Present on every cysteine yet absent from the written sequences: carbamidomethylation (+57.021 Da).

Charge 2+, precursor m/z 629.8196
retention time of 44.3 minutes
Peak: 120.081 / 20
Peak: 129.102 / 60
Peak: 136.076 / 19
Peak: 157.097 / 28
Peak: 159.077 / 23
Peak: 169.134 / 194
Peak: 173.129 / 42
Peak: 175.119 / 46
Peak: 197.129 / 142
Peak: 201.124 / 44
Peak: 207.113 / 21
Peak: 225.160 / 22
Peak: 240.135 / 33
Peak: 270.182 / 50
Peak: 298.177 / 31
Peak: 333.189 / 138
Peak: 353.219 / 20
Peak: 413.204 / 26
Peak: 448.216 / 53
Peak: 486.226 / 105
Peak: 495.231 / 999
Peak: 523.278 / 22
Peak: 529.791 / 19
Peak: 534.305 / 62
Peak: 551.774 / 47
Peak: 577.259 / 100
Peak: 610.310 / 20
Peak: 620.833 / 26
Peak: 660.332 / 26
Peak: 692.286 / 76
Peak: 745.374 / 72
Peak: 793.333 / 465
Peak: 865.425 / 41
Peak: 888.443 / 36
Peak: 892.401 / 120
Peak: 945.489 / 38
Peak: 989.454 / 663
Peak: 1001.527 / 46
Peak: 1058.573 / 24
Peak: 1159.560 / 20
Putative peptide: VGIPVTDEN[Deamidated]GTR 99%
Molecular formula: C52H87N15O21 | Mass error: +3.6 ppm | Matched intensity: 86% | Bond coverage: 10 of 11 | Residues whose order the peaks leave open: G10-T11
Ions assigned: 495.231 y9^2+, 989.454 y9, 793.333 y7, 169.134 int(PV-CO), 197.129 int(PV), 333.189 y3, 892.401 y8, 486.226 y9-H2O^2+, 577.259 y5, 692.286 y6, 129.102 a2, 448.216 y4, 270.182 b3, 551.774 y10^2+, 175.119 y1, 201.124 int(VT), 173.129 int(VT-CO), 298.177 int(PVT), 157.097 b2, 413.204 int(PVTD), 159.077 int(GT), 1159.560 y11

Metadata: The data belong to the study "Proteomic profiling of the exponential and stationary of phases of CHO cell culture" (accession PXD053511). Organism: Cricetulus griseus. Experimental condition: strain: CHO-K1GS (non-antibody producing); material: cell pellet; medium: CD FortiCHO with 4 mM L-glutamine; treatment: cycloheximide before harvest; dose: 100 µg/ml for 5 min; time: 96 h (exponential phase). Cleaved with trypsin. Data were collected with HCD fragmentation on Orbitrap Eclipse.